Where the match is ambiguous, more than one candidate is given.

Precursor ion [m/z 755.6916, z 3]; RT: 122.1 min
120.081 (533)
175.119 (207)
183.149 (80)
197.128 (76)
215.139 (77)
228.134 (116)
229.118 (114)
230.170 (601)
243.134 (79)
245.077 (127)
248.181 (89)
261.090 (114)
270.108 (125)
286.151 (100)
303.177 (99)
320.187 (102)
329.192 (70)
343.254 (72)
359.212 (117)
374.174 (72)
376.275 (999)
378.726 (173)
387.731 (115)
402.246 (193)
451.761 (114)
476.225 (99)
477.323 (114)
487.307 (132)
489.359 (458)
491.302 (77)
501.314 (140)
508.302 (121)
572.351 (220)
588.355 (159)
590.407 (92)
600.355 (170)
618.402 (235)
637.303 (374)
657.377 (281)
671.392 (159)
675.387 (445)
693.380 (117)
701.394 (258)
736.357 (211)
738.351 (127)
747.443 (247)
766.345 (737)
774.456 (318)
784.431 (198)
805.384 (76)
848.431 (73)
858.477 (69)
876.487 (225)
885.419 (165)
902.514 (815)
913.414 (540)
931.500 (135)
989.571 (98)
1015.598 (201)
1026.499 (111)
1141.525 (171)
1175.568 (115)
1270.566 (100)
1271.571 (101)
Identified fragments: 120.081 is F immonium, 175.119 is y(1)+, 230.170 is tag ion, 286.151 is y(2)-NH3+, 303.177 is y(2)+, 359.212 is b(1)+, 402.246 is y(3)+, 501.314 is y(4)+, 572.351 is y(5)+, 637.303 is b(3)+, 701.394 is y(6)+, 738.351 is a(4)+, 766.345 is b(4)+, 784.431 is y(7)-CH4SO+, 848.431 is y(7)+, 885.419 is a(5)+, 913.414 is b(5)+, 931.500 is y(8)-CH4SO+, 1026.499 is b(6)+, 1141.525 is b(7)+, 1175.568 is y(10)-CH4SO+, 1270.566 is b(8)+, 1271.571 is b(8)+ isotope
Proposed peptides:
* [+229.1629]-EYDEFIDEFM[+15.9949]EAVVQR	0.99
Mods: a TMT 6/10/11-plex tag on the N-terminus and oxidation on M10
Elemental formula: C98[13C]4H150N21[15N]O34S
Mass error: +0.9 ppm
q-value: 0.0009
From protein: Malic enzyme (Men-b, E1JIZ4)
Order not shown by the fragments: Y2-D3

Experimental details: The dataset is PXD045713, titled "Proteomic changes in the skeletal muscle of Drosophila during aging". Origin (species): Drosophila melanogaster. Sample conditions: run type: fraction series; strain: w1118; material: thorax (skeletal muscle), male; mixed conditions: age 1 week and 8 weeks; fraction: 13. Protease for the digest: trypsin. Tandem mass spectra were obtained on Orbitrap Fusion by means of HCD fragmentation.